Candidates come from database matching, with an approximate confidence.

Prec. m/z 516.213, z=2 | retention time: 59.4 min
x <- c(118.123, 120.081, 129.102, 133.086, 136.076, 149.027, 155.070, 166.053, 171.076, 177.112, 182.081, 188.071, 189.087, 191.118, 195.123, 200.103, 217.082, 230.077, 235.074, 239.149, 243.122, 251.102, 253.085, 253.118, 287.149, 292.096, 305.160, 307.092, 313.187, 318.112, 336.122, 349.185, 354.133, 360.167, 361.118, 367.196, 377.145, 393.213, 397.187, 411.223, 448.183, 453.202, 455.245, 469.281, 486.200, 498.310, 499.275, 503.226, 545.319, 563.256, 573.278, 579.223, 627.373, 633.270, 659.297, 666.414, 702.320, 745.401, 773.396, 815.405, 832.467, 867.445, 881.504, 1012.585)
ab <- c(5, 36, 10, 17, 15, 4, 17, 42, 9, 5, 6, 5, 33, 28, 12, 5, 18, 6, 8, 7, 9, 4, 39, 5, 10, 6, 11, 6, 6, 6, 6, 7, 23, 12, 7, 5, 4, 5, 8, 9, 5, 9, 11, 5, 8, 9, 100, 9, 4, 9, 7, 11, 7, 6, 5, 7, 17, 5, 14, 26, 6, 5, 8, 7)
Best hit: AFDNMVTSM[Oxidation]
Reliability: very high
Mods: oxidation on M9 | Calculated mass: 1030.4100 Da | Matched intensity: 32% | Backbone bonds with an ion: 5 of 8 | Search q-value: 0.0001 | Observed mass: 1030.411 Da | Order taken from the database: A1-N4
Annotated peaks: y1 166.053, y2 253.085, F immonium 120.081, y2-CH4SO 189.087, a2 191.118, y3 354.133, b5 579.223, y4 453.202, y2-H2O 235.074, internal-DNM 361.118, y3-H2O 336.122, b4 448.183, internal-FDN 377.145

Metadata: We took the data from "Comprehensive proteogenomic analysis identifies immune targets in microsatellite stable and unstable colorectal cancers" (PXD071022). Sampled organism(s): Homo sapiens. Sample details: material: primary tumor tissue (sigmoid colon); clinical group: colon adenocarcinoma; extract: HLA class I peptides (W6/32 immunoprecipitation). Measurement was carried out with no protease digestion. Run on Orbitrap Ascend.